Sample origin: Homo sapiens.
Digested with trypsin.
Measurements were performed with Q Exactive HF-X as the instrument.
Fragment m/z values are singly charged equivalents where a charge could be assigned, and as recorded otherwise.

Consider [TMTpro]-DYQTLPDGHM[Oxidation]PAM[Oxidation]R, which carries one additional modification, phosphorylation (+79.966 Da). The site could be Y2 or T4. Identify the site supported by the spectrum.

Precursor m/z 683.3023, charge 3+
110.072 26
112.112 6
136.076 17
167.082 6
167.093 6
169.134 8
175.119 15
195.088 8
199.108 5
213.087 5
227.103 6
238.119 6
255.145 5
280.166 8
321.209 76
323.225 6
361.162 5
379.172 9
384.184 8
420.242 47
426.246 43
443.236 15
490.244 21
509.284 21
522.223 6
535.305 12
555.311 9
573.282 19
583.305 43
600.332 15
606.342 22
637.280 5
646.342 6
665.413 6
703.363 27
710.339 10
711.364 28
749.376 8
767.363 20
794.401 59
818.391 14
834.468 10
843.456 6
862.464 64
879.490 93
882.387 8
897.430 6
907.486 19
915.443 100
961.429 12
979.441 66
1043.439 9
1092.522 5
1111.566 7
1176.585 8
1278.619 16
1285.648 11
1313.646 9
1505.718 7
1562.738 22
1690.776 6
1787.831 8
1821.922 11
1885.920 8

A fit to b2 at 583.305 and b3 at 711.364 is obtained with T4 and not with Y2. The modification resides on T4; written in full, [TMTpro]-DYQT[Phospho]LPDGHM[Oxidation]PAM[Oxidation]R.

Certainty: 0.99
Annotated peaks:
110.07,Imm-H
136.08,Imm-Y
175.12,y1
420.24,b1
426.25,y4-CH4SO
490.24,y4
522.22,y9++
555.31,a2
573.28,y5-CH4SO
583.31,b2
637.28,y5
710.34,y6-CH4SO
711.36,b3
767.36,y7-CH4SO
794.40,b4-H3PO4
882.39,y8-CH4SO
907.49,b5-H3PO4
979.44,y9-CH4SO
1043.44,y9
1092.52,y10-CH4SO
1176.59,b8-H3PO4
1313.65,b9-H3PO4